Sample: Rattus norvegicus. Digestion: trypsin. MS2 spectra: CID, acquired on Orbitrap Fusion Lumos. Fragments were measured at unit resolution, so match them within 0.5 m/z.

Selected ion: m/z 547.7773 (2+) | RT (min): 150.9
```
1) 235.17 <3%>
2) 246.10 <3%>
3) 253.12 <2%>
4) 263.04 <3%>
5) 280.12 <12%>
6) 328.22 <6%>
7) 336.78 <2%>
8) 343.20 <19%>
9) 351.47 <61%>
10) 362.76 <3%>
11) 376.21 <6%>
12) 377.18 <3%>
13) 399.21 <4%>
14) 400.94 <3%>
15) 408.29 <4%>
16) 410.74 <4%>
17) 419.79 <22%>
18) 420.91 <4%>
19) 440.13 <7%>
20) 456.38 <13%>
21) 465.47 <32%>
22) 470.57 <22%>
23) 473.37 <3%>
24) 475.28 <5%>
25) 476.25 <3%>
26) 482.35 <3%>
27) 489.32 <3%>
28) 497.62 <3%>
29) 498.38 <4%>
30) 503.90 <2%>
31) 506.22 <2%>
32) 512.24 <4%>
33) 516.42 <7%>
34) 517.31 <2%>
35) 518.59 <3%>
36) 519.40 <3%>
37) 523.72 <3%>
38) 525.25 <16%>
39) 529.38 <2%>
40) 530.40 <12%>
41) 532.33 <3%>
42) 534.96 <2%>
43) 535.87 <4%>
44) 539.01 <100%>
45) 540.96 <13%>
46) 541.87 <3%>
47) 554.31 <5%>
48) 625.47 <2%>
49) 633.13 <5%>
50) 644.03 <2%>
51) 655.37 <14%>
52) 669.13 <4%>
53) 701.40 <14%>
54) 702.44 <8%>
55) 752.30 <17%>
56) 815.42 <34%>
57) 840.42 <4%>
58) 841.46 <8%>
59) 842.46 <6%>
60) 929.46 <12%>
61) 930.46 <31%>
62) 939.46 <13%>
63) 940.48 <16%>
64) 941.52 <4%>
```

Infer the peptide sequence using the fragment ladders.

The neutral mass of the precursor (m/z 547.7773, 2+) is 1093.540 Da.

Stepping through the y ions from the C-terminus, beginning from water plus a proton (19.018):
y2 280.12: +261.10 = a gap that fits C(+57.02) + T, or F + N, or M(+15.99) + N (order open)
y3 440.13: +160.01 = C(+57.02)
y(n) 752.30: +312.17 = maybe R + R
The gap from the last y ion to the whole peptide (MH+) is 342.25, which corresponds to L/I with the terminal +229.16

b fragments, read from the N-terminus, starting with one proton (1.007):
b1 343.20: +342.19 = L/I with the terminal +229.16
b3 554.31: +211.11 = a gap that fits N + P (order open)
b4 655.37: +101.06 = T
b5 815.42: +160.05 = C(+57.02)
b6 929.46: +114.04 = N
From the end of the b ladder to the whole peptide (MH+, less water): 147.08 = F

These steps get as far as [+229.1629]-L<211.11>TC[+57.0215]NF, leaving the gaps open. Mass does not tell L from I, so L stands for either.

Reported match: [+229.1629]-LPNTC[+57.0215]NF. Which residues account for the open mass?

PN weighs 211.096, for the gap of 211.11.
The peptide's calculated mass is 1093.543 Da.

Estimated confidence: fairly high, 95%
Assigned peaks: 263.04 y2-NH3, 280.12 y2, 343.20 b1, 440.13 y3, 539.01 parent-H2O^2, 554.31 b3, 655.37 b4, 752.30 y6, 815.42 b5, 929.46 b6